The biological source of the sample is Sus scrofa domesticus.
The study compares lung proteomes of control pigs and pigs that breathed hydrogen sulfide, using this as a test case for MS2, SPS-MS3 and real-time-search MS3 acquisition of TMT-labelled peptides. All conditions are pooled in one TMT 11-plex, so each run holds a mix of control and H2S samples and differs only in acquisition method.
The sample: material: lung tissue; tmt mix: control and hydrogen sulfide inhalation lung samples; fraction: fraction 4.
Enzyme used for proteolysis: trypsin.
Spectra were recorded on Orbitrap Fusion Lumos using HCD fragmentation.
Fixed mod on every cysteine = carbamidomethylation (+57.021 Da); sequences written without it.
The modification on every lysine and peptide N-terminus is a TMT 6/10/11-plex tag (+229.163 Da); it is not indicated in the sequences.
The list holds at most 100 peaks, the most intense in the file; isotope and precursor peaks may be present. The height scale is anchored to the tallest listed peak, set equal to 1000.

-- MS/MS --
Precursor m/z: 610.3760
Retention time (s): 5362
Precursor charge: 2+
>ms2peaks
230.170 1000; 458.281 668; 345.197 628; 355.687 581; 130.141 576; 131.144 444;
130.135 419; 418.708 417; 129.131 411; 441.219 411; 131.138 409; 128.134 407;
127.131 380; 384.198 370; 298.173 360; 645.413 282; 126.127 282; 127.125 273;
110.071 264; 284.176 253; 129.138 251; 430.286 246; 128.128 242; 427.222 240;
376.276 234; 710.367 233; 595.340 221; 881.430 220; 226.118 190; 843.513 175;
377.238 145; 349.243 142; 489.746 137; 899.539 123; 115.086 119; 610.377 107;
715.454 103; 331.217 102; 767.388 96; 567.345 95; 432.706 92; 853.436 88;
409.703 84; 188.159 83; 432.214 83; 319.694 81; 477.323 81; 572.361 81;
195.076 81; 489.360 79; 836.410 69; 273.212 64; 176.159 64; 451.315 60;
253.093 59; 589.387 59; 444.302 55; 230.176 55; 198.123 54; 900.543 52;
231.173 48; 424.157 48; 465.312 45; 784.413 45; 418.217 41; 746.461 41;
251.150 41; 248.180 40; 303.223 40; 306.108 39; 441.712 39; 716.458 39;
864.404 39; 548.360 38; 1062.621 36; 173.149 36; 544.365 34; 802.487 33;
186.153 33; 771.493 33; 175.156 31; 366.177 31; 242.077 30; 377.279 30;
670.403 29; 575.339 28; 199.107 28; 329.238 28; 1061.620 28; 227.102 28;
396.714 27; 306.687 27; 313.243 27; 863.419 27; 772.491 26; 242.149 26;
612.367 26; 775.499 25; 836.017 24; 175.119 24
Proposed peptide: FPTPATK
Confidence: strong
Could also be: -
PTMs: only the fixed ones; Monoisotopic mass: 1218.7378 Da; Backbone bonds with an ion: 6 of 6; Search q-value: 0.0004
Peak identities: 376.28 = y_1 +K | 477.32 = y_2 +T | 548.36 = y_3 +A | 645.41 = y_4 +P | 746.46 = y_5 +T | 843.51 = y_6 +P | 377.24 = b_1 +F | 575.34 = b_3 +PT | 349.24 = a_1 | 610.38 = prec^2 | 230.17 = intact tag | 126.13 = reporter ion | 127.13 = reporter ion | 127.13 = reporter ion | 128.13 = reporter ion | 128.13 = reporter ion | 129.13 = reporter ion | 129.14 = reporter ion | 130.14 = reporter ion | 130.14 = reporter ion | 131.14 = reporter ion | 131.14 = reporter ion | 231.17 = intact tag isotope | 377.28 = y_1 isotope